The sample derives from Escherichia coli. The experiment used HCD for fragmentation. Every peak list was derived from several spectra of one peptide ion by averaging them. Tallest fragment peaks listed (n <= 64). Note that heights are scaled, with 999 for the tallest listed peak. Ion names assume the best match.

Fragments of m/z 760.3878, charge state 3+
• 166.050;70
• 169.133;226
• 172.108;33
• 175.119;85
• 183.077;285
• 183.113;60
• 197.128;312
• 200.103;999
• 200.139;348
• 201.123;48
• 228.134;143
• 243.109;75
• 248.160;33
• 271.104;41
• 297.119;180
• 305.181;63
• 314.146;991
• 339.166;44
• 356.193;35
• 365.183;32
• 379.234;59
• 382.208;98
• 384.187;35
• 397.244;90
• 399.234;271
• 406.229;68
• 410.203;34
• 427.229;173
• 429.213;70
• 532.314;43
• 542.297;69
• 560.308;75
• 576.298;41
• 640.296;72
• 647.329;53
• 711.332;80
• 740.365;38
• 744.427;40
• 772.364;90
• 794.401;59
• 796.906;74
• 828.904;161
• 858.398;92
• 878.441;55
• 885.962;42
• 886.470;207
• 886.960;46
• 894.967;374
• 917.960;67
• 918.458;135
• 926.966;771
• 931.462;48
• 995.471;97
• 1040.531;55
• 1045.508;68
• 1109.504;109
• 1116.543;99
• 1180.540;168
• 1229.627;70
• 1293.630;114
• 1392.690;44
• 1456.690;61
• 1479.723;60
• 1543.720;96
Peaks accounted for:
  248.16 y2 +TK
  305.18 y3 +G
  406.23 y4 +T
  640.30 y6 +SM[+15.9949]
  711.33 y7 +A
  858.40 y8 +F
  1109.50 y10 +NH
  1180.54 y11 +A
  1293.63 y12 +L
  1456.69 y13 +Y
  1543.72 y14 +S
  772.36 y14^2
  828.90 y15^2 +L
  878.44 y16^2 +V
  926.97 y17^2 +P
  1040.53 y19^2 +NI
  200.10 b2 +AQ
  314.15 b3 +N
  427.23 b4 +I
  576.30 y6-CH4SO
  647.33 y7-CH4SO
  794.40 y8-CH4SO
  931.46 y9-CH4SO
  1045.51 y10-CH4SO
  1116.54 y11-CH4SO
  1229.63 y12-CH4SO
  1392.69 y13-CH4SO
  1479.72 y14-CH4SO
  740.37 y14-CH4SO^2
  796.91 y15-CH4SO^2
  894.97 y17-CH4SO^2
  917.96 y17-H2O^2
  918.46 y17-NH3^2
  183.08 b2-NH3
  297.12 b3-NH3
  410.20 b4-NH3
  172.11 a2
  399.23 a4
  169.13 internal PV-CO
  183.11 internal LS-H2O
  197.13 internal PV
  200.14 internal NI-CO
  201.12 internal LS
  228.13 internal NI
  243.11 internal QN
  356.19 internal QNI
  397.24 internal PVLS
  560.31 internal PVLSY
Match: AQNIPVLSYLANHFASM[+15.9949]TGTK (0.99)
Monoisotopic mass: 2278.1416 Da; Backbone bonds with an ion: 16 of 20; Protein's organism: Escherichia coli; Stretches of unproven order: A1-Q2, N12-H13, S16-M17, T20-K21